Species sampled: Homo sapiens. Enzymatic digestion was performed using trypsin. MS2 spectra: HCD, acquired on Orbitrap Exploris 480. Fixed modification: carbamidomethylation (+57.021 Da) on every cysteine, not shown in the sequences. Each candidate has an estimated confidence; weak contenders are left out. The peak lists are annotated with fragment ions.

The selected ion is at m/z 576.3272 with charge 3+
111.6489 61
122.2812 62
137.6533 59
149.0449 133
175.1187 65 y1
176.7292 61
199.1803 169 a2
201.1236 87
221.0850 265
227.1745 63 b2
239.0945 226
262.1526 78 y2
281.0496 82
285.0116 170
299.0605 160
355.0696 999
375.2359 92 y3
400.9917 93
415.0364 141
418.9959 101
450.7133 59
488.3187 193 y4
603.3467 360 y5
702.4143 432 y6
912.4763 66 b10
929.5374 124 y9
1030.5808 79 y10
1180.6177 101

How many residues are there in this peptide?
Peptide length = 17 residues.

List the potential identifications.
LLEAQAATGGIVDLLSR
Chance of being right: 0.99

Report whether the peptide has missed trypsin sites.
None.

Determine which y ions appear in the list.
y1, y2, y3, y4, y5, y6, y9 and y10.